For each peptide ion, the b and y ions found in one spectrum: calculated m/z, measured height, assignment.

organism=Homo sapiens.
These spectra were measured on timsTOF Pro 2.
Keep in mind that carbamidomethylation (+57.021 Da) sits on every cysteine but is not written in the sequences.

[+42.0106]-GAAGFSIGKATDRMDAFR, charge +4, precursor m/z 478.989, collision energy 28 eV
508.251	22	y4
541.756	100	y9^2+
605.803	67	y10^2+
634.314	77	y11^2+
639.292	44	y5
646.320	24	b7
836.417	57	y15^2+

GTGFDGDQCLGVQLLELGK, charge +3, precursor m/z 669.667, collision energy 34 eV
317.218	46	y3
363.166	65	b4
446.261	42	y4
450.282	79	y8^2+
559.345	16	y5
672.429	58	y6
800.488	89	y7
899.556	13	y8
956.578	100	y9
1051.415	40	b10
1108.436	52	b11

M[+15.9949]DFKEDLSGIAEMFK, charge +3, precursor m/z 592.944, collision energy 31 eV
294.181	73	y2
425.222	50	y3
448.197	65	b7^2+
491.713	100	b8^2+
498.265	77	y9^2+
538.233	67	b4
554.264	44	y4
625.301	75	y5
667.276	59	b5
676.806	81	b12^2+
738.385	40	y6
757.882	73	y13^2+
782.303	38	b6
795.407	56	y7
882.439	53	y8
895.387	43	b7
995.523	28	y9
1039.440	54	b9
1223.561	43	b11

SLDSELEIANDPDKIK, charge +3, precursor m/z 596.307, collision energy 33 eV
316.150	40	b3
388.292	50	y3
403.182	23	b4
507.285	47	y9^2+
532.225	18	b5
571.806	38	y10^2+
600.372	100	y5
628.348	47	y11^2+
645.309	28	b6
692.870	38	y12^2+
715.398	30	y6
736.386	56	y13^2+
774.352	35	b7
793.899	32	y14^2+
829.441	97	y7
850.441	33	y15^2+
900.479	63	y8
1013.563	45	y9
1142.605	43	y10
1255.689	22	y11

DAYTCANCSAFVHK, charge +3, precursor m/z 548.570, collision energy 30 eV
284.172	31	y2
383.240	47	y3
481.729	100	y8^2+
517.248	71	y9^2+
530.309	55	y4
597.263	70	y10^2+
601.346	50	y5
647.787	78	y11^2+
688.378	76	y6
729.319	51	y12^2+
848.408	58	y7
962.451	62	y8
1033.488	62	y9

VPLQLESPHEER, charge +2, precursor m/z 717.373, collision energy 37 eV
304.162	100	y2
310.213	84	b3
551.355	51	b5
754.348	59	y6
767.430	62	b7
883.390	67	y7

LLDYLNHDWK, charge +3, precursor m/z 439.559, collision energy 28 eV
333.192	43	y2
406.706	100	y6^2+
448.219	50	y3
699.321	44	y5
732.393	28	b6
975.468	11	y7

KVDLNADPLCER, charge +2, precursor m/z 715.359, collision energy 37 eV
456.282	81	b4
577.276	54	y4
674.329	100	y5
756.389	85	b7
789.356	77	y6
860.393	69	y7
974.436	32	y8
1087.520	57	y9
1301.615	15	y11

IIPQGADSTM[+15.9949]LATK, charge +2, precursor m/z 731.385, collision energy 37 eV
432.282	55	y4
579.317	67	y5
680.365	36	y6
767.397	35	y7
882.424	66	y8
883.452	69	b9
953.461	61	y9
1010.482	45	y10
1138.541	100	y11
1235.594	39	y12
1348.678	36	y13

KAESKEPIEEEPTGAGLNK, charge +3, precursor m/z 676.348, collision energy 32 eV
431.261	59	y4
571.290	83	b10^2+
635.812	100	b11^2+
660.367	15	y7
673.352	73	b6
677.846	58	y13^2+
757.420	34	y8
763.373	75	b14^2+
883.944	26	b17^2+
1144.548	34	y11

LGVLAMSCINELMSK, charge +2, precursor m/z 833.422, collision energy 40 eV
270.181	56	b3
383.265	100	b4
585.343	100	b6
721.355	84	y6
832.406	35	b8
834.439	100	y7
994.470	43	y8
1081.502	90	y9
1212.542	86	y10
1283.579	49	y11
1396.663	72	y12

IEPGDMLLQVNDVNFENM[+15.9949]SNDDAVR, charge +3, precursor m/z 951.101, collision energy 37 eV
243.134	78	b2
345.224	56	y3
460.251	66	y4
519.219	75	y9^2+
583.741	56	y10^2+
657.275	100	y11^2+
689.321	47	y6
714.296	65	y12^2+
756.360	58	b7
776.353	35	y7
821.344	57	y14^2+
869.444	22	b8
923.389	37	y8
927.900	40	y16^2+
991.929	56	y17^2+
997.502	25	b9
1037.432	43	y9
1048.471	82	y18^2+
1096.571	37	b10
1210.614	36	b11
1305.084	61	y23^2+
1424.709	35	b13